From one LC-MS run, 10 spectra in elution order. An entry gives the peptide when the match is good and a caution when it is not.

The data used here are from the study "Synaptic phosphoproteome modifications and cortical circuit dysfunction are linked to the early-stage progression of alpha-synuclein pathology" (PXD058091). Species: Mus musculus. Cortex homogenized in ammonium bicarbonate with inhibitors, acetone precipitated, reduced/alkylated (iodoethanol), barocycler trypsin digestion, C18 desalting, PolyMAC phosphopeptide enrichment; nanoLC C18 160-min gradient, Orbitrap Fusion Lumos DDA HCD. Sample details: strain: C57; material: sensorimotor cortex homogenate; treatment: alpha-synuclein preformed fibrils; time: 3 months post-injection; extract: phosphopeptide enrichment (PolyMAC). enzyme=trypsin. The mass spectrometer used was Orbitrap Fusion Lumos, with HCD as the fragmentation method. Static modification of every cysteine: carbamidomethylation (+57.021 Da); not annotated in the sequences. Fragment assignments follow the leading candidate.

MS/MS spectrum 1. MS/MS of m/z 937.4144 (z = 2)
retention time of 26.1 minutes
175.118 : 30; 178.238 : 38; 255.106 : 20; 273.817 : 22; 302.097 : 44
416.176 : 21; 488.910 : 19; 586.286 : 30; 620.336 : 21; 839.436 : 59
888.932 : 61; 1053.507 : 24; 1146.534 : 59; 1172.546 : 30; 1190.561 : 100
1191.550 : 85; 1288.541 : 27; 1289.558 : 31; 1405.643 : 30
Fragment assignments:
- 175.118: y1
- 620.336: y6
- 1288.541: y12
- 416.176: b4
- 586.286: b6
- 1190.561: y12-H3PO4
- 302.097: internal DDA
Proposed peptide: GKDDAVPSSTS[+79.9663]ESSALSR
Match confidence: long shot, 20%
Lower-ranked matches: GKDDAVPSS[+79.9663]TSESSALSR - long shot, 15%; GKDDAVPS[+79.9663]STSESSALSR - long shot, 10%; GKDDAVPSST[+79.9663]SESSALSR - long shot, 10%
Too few site-determining ions to place the modification firmly.
Precursor neutral mass: 1872.814 Da

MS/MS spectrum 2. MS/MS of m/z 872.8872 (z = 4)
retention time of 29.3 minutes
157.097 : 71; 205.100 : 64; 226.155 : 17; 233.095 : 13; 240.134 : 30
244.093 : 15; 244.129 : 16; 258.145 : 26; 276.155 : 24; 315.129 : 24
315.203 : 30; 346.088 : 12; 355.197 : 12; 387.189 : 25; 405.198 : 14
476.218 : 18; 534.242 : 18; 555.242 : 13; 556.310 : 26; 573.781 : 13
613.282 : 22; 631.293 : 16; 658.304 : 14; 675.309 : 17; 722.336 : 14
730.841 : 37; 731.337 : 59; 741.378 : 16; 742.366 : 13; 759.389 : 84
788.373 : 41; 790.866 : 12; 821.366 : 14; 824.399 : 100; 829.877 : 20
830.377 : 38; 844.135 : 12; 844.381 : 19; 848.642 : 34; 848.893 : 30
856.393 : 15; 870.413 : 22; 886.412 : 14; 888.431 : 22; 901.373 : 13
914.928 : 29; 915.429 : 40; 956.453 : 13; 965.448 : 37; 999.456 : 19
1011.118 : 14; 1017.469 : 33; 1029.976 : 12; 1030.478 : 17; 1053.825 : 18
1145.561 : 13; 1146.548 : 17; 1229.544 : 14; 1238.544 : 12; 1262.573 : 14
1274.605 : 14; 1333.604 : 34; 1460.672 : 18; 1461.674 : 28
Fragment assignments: none made
Proposed peptide: no confident match
Precursor neutral mass: 3487.520 Da

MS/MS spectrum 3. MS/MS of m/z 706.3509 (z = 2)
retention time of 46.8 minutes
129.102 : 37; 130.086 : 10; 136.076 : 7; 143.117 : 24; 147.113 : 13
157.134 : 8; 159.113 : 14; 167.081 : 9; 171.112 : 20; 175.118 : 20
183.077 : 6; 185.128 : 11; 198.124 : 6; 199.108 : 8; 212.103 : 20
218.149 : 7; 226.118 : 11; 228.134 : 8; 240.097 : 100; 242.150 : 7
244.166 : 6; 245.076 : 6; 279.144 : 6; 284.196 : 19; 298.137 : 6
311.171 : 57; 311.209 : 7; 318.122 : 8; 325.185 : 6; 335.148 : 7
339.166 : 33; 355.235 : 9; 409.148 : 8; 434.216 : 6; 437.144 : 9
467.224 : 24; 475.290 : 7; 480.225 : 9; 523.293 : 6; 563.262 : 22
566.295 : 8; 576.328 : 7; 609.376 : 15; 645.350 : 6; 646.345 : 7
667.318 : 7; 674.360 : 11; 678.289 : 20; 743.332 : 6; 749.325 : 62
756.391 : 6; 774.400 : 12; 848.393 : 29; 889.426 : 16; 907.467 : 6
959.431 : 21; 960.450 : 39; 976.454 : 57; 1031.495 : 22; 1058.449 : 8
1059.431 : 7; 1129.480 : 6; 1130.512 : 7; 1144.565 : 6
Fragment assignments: none made
Proposed peptide: no reliable match
Precursor neutral mass: 1410.687 Da

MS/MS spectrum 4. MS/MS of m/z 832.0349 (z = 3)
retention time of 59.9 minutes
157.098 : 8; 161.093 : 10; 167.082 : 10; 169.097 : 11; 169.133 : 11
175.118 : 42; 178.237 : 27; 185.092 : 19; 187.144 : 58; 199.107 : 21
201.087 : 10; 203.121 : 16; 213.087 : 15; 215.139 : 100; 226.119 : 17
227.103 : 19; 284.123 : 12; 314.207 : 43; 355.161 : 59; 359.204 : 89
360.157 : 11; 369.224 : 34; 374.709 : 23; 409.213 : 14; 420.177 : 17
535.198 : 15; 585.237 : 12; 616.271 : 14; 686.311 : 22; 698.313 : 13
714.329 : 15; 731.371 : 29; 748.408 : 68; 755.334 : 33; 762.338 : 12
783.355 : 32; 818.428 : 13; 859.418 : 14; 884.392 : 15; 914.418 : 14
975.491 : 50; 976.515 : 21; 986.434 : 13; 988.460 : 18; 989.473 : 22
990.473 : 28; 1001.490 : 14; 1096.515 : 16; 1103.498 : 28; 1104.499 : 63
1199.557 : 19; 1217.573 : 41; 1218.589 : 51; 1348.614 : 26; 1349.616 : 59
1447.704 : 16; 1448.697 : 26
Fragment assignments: none made
Proposed peptide: not identified
Precursor neutral mass: 2493.083 Da

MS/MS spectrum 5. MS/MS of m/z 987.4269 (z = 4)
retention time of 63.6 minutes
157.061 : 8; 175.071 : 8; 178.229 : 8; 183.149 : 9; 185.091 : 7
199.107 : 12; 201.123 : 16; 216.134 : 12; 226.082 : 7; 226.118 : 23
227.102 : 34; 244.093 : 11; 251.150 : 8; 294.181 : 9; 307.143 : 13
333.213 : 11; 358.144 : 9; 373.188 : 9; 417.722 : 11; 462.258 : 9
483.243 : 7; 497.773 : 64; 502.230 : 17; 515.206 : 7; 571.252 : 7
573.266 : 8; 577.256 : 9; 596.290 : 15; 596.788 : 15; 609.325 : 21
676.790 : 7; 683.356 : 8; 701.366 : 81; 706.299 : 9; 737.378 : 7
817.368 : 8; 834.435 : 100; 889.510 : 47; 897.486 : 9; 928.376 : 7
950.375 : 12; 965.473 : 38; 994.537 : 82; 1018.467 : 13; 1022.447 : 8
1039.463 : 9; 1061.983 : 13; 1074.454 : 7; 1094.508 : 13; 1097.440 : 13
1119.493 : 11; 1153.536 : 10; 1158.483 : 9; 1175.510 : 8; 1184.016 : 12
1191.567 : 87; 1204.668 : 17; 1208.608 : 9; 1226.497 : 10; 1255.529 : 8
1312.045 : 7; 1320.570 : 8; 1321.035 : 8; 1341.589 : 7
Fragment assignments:
- 333.213: y3
- 462.258: y4
- 609.325: y5
- 737.378: y6
- 834.435: y7
- 417.722: y7++
- 965.473: y8
- 483.243: y8++
- 1094.508: y9
- 1191.567: y10
- 596.290: y10++
- 1018.467: y18++
- 1061.983: y19++
- 1119.493: y20++
- 1184.016: y21++
- 1175.510: y21-NH3++
- 199.107: b4-NH3++
- 1039.463: b10-H3PO4
- 201.123: a2
- 358.144: internal PEM
- 373.188: internal PQF
- 502.230: internal PQFE
- 596.788: y10++ iso1
Proposed peptide: DLKGPS[+79.9663]SQEDESGGLEDSPDRGACSTPEMPQFESVK
Match confidence: toss-up, 45%
Lower-ranked matches: DLKGPSS[+79.9663]QEDESGGLEDSPDRGACSTPEMPQFESVK - toss-up, 40%
Too few site-determining ions to place the modification firmly.
Protein: Band 4.1-like protein 1 (Epb41l1, Q9Z2H5) | Position in protein: 660-695 | Precursor neutral mass: 3945.678 Da

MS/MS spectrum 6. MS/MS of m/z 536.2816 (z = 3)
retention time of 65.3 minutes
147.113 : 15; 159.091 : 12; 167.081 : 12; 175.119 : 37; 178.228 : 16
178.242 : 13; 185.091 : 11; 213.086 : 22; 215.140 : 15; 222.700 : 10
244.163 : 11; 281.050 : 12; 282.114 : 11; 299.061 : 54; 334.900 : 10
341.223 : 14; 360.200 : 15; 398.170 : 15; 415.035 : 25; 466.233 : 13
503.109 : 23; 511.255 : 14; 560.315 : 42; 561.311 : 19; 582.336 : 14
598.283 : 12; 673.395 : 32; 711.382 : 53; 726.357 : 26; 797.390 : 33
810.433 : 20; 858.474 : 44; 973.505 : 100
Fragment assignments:
- 175.119: y1
- 582.336: y4
- 711.382: y5
- 598.283: b5
- 726.357: b6
- 797.390: b7
- 466.233: b4-NH3
Proposed peptide: RPQTDQAVEFFIR
Match confidence: very likely, 90%
Lower-ranked matches: none
Mods: none | Molecular formula: C72H111N21O21 | Explained intensity: 24% | Protein: Stromal membrane-associated protein 1 (Smap1, Q91VZ6) | Position in protein: 108-120 | Precursor neutral mass: 1605.823 Da | Order not fixed by the main ion series: R1-D5, F10-I12

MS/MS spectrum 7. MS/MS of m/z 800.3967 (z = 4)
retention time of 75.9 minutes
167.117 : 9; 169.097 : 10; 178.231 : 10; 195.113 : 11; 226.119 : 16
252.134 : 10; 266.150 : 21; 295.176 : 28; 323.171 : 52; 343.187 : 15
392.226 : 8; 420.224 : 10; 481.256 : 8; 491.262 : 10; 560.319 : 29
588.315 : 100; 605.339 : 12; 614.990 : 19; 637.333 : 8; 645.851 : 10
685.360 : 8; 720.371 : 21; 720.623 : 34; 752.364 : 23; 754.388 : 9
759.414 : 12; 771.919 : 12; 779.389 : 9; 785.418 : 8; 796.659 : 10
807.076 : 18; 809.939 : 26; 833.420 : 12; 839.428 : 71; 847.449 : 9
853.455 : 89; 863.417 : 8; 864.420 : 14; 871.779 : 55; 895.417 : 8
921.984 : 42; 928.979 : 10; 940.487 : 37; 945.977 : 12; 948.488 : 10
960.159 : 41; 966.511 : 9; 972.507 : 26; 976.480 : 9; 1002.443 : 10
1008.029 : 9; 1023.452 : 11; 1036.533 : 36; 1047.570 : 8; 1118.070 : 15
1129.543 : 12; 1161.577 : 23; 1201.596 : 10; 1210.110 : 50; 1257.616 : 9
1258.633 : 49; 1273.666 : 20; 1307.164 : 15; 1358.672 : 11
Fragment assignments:
- 266.150: y6++
- 588.315: y7
- 343.187: y8++
Proposed peptide: GGGGT[+79.9663]DLGPPAPPRPRNGYQPHRPPGGGGGKR as its M+1 isotope
Match confidence: long shot, 35%
Lower-ranked matches: none
Precursor neutral mass: 3197.558 Da (M+1 peak)

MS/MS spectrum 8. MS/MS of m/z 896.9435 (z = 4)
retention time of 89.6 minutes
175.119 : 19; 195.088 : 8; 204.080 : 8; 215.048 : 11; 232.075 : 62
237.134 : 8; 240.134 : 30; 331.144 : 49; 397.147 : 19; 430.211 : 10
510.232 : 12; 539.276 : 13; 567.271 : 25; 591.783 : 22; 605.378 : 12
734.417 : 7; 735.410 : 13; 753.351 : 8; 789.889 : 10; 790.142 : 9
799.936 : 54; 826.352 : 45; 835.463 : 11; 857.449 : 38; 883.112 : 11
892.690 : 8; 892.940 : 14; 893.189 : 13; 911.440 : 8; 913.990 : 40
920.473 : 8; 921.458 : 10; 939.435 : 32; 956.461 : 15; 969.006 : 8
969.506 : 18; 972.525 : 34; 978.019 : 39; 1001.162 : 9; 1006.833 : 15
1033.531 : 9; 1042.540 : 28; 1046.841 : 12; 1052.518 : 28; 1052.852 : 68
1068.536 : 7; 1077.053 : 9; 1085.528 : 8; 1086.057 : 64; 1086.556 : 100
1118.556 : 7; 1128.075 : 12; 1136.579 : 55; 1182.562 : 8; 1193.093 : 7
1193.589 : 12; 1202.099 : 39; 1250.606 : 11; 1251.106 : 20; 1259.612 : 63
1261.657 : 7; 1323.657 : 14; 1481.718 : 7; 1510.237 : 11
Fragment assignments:
- 175.119: y1
- 605.378: y5
- 734.417: y6
- 835.463: y7
- 972.525: y8
- 735.410: y12++
- 799.936: y13++
- 857.449: y14++
- 913.990: y15++
- 978.019: y16++
- 1042.540: y17++
- 1086.057: y18++
- 1136.579: y19++
- 1202.099: y20++
- 1259.612: y21++
- 1323.657: y22++
- 920.473: y23+++
- 1006.833: y26+++
- 1052.518: y27+++
- 1118.556: y29+++
- 232.075: b2
- 331.144: b3
- 430.211: b4
- 567.271: b5
- 826.352: b8
- 939.435: b9
- 1182.562: b11
- 591.783: b11++
- 969.006: y16-H2O++
- 969.506: y16-NH3++
- 1033.531: y17-H2O++
- 1077.053: y18-H2O++
- 1128.075: y19-NH3++
- 1193.093: y20-H2O++
- 1193.589: y20-NH3++
- 1250.606: y21-H2O++
- 1251.106: y21-NH3++
- 204.080: a2
- 539.276: a5
- 911.440: a9
- 892.690: precursor-NH3++++
- 195.088: internal HG
- 237.134: internal VH
- 397.147: internal HGSD
- 892.940: precursor-NH3++++ iso1
- 893.189: precursor-NH3++++ iso2
- 1052.852: y27+++ iso1
- 1086.556: y18++ iso1
Proposed peptide: ACVVHGSDLKDMTSEQLDEILRDHTEIVFAR
Match confidence: near certain, 99%
Lower-ranked matches: none
Mods: only the fixed ones | Molecular formula: C152H246N44O52S2 | Explained intensity: 87% | Protein: Sodium/potassium-transporting ATPase subunit alpha-2 (Atp1a2, Q6PIE5) | Position in protein: 659-689 | Precursor neutral mass: 3583.745 Da | Order not fixed by the main ion series: A1-C2, G6-D8, I20-D23, I27-A30

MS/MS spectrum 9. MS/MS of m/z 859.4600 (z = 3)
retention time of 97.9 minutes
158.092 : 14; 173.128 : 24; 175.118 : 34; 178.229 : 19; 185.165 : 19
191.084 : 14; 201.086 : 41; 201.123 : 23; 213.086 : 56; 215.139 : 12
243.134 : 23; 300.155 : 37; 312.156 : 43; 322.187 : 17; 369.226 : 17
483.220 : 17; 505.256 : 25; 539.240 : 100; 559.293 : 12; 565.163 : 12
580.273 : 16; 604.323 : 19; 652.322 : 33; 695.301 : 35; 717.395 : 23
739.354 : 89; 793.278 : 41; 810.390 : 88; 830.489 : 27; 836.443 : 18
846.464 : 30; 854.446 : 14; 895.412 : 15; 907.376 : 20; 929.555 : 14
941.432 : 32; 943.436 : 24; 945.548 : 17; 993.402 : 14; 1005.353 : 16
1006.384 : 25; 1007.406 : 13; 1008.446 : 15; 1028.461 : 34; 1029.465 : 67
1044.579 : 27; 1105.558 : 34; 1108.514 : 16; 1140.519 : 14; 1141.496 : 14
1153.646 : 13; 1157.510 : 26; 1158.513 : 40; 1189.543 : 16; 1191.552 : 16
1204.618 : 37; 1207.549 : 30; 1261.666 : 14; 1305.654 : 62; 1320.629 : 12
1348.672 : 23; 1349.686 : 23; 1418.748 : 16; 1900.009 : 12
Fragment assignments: none made
Proposed peptide: no confident match
Precursor neutral mass: 2575.358 Da
Some peaks fit a peptide that may have been co-isolated: AEVITCDVLLVCIGR, 2+, precursor 859.45. Ions: y1 175.118, b2 201.086, b3 300.155, y4 505.256, y5 604.323, y7 830.489, y8 929.555, y10 1204.618, y12 1418.748

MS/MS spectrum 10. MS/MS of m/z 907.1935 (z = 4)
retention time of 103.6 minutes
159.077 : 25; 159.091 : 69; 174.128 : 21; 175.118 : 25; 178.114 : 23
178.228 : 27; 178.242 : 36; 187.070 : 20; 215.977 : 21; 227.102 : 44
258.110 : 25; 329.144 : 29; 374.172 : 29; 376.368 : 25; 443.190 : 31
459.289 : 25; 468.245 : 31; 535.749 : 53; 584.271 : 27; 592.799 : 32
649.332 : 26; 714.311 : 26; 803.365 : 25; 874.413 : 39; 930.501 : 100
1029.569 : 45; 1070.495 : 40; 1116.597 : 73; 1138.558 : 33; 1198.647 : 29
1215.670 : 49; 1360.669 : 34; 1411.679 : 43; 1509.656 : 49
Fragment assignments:
- 459.289: y4
- 930.501: y8
- 1029.569: y9
- 1116.597: y10
- 1215.670: y11
- 159.077: b2
- 1509.656: b14
- 1198.647: y11-NH3
- 1070.495: b11-H3PO4
- 535.749: b11-H3PO4++
- 1411.679: b14-H3PO4
- 227.102: internal PE
- 374.172: internal PEF
- 159.091: immonium W
Proposed peptide: TGSES[+79.9663]SRPNTALLDPSSPEFSAVVSVGDWLQAIK
Match confidence: long shot, 15%
Lower-ranked matches: TGS[+79.9663]ESSRPNTALLDPSSPEFSAVVSVGDWLQAIK - long shot, 15%; TGSESS[+79.9663]RPNTALLDPSSPEFSAVVSVGDWLQAIK - long shot, 15%; TGSESSRPNT[+79.9663]ALLDPSSPEFSAVVSVGDWLQAIK - long shot, 5%
Too few site-determining ions to place the modification firmly.
Precursor neutral mass: 3624.745 Da